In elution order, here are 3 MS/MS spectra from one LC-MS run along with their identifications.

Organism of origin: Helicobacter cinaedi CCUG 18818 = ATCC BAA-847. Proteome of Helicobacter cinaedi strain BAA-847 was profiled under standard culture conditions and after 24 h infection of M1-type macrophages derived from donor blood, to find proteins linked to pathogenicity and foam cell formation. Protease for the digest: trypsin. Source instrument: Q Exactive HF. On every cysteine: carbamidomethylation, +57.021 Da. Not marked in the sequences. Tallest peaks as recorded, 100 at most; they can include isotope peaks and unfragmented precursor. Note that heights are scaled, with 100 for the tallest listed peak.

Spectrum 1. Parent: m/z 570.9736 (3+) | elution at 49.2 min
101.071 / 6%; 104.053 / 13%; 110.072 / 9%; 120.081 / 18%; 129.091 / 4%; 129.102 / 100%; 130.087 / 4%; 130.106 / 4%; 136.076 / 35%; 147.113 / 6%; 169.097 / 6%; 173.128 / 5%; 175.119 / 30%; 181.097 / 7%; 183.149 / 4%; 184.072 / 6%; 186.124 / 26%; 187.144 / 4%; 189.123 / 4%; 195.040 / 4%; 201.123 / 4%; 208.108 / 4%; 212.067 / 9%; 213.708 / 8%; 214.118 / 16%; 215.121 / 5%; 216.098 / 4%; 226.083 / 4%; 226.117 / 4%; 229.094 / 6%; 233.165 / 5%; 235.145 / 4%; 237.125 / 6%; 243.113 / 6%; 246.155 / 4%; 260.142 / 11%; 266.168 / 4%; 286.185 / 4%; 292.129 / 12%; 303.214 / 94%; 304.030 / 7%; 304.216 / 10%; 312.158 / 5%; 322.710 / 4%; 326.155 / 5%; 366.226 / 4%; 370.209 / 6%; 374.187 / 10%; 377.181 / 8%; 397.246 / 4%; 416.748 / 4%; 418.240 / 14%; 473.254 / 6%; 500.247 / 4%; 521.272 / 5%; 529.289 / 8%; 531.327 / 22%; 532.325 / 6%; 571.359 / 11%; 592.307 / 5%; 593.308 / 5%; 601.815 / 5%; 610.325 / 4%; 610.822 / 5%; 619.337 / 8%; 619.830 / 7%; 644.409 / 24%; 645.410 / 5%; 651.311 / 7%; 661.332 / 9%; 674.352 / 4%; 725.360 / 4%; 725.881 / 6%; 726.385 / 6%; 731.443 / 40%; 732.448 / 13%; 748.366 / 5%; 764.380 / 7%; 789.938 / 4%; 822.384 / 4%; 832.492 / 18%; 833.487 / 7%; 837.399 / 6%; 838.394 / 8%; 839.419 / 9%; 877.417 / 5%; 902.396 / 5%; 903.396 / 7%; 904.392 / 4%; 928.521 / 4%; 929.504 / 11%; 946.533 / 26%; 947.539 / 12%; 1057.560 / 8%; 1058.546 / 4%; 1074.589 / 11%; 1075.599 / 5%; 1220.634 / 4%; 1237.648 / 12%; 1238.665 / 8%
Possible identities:
#1 MKNVYQNTSLLDKR isolated at M+1 - confident
Explained peaks:
303.214,y2
731.443,y6
136.076,imm Y
175.119,y1
946.533,y8
186.124,internal NV-CO
644.409,y5
531.327,y4
832.492,y7
214.118,internal NV
418.240,y3
104.053,imm M
732.448,y6 iso1
1237.648,y10
292.129,internal YQ
947.539,y8 iso1
929.504,y8-NH3
260.142,b2
1074.589,y9
374.187,b3
304.216,y2 iso1
529.289,y9-NH3++
619.337,y10++
377.181,internal NVY
1057.560,y9-NH3
764.380,b6
473.254,b4
726.385,y12++ iso1
532.325,y4 iso1
101.071,imm Q
243.113,b2-NH3
725.881,y12++
610.822,y10-NH3++
645.410,y5 iso1
173.128,internal SL-CO
215.121,internal NV iso1
1075.599,y9 iso1
928.521,y8-H2O
1220.634,y10-NH3
266.168,y4++
322.710,y5++
610.325,y10-H2O++
416.748,y7++
366.226,y6++
789.938,y13++
216.098,internal NT
286.185,y2-NH3
201.123,internal SL

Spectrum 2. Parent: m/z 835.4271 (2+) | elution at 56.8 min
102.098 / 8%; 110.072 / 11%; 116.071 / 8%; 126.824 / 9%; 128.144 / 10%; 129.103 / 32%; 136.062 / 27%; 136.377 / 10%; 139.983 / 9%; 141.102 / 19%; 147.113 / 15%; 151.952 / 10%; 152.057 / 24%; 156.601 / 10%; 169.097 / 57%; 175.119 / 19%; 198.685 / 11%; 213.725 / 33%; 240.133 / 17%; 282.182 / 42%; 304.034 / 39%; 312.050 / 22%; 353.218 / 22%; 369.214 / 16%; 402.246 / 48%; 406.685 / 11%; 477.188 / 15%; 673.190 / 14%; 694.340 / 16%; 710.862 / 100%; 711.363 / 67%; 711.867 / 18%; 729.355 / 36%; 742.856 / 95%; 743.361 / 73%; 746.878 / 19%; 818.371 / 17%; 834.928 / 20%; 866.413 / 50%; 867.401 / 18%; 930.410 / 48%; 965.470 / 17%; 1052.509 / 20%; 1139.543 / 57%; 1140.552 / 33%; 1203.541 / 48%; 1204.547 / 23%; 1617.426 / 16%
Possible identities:
#1 IAPALSSVHM[+15.9949]EDINR isolated at M+1 - confident
Explained peaks:
710.862,y13-CH4SO++
742.856,y13++
743.361,y13++ iso1
711.363,y13-CH4SO++ iso1
1139.543,y10-CH4SO
866.413,y7-CH4SO
402.246,y3
1203.541,y10
930.410,y7
282.182,b3
729.355,y6-CH4SO
1140.552,y10-CH4SO iso1
1204.547,y10 iso1
353.218,b4
1052.509,y9-CH4SO
175.119,y1
711.867,y13-CH4SO++ iso2
240.133,internal APA
369.214,internal PALS
694.340,y12++
110.072,imm H

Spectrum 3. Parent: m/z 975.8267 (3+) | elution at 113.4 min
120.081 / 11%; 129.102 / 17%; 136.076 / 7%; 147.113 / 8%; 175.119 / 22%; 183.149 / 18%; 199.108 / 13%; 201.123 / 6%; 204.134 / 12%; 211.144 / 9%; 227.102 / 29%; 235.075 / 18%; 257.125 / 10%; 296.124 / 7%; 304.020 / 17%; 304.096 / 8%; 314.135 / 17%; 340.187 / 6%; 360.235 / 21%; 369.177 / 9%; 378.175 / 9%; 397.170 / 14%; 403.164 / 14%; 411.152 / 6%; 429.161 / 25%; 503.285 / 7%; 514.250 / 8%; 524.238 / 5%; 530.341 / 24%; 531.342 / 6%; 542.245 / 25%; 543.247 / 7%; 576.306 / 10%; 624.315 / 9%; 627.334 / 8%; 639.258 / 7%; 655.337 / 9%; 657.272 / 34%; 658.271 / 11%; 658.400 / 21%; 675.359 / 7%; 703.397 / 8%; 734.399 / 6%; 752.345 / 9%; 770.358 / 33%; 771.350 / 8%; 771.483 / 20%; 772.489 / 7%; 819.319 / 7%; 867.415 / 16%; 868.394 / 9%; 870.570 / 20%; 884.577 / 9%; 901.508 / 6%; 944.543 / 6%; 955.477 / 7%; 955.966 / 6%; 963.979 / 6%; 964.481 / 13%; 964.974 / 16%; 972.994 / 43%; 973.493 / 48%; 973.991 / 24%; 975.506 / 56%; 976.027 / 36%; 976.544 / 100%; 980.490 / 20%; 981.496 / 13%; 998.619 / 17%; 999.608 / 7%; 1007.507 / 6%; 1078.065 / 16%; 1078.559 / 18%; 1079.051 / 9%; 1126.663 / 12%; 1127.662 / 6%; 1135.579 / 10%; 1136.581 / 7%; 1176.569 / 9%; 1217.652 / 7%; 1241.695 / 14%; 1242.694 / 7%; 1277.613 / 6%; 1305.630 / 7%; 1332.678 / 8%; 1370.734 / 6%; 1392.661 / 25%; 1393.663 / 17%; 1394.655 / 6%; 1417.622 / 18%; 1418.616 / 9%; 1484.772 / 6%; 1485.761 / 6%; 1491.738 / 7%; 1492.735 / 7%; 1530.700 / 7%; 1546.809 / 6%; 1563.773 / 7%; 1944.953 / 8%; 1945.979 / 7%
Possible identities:
#1 IPESDIDPIPESFNEN[+0.9840]QNLLQGIGKR isolated at M+1 - fairly confident
Explained peaks:
973.493,y17++ iso1
972.994,y17++
657.272,internal PESDID
770.358,b7
227.102,internal PE
542.245,b5
429.161,internal PESD
530.341,y5
973.991,y17++ iso2
175.119,y1
658.400,y6
360.235,y3
980.490,b9
771.483,y7
1078.559,y19++ iso1
183.149,a2
314.135,internal PES
998.619,y9
867.415,b8
1078.065,y19++
1241.695,y11
964.481,y17-NH3++
199.108,internal PE-CO
981.496,b9 iso1
1126.663,y10
120.081,imm F
658.271,internal PESDID iso1
1135.579,y20++
211.144,b2
655.337,b6
1079.051,y19++ iso2
884.577,y8
752.345,b7-H2O
1944.953,y17
627.334,a6
514.250,a5
296.124,internal PES-H2O
1242.694,y11 iso1
772.489,y7 iso1
543.247,b5 iso1
1127.662,y10 iso1
1370.734,y12
1484.772,y13
531.342,y5 iso1
340.187,b3
963.979,y17-H2O++
524.238,b5-H2O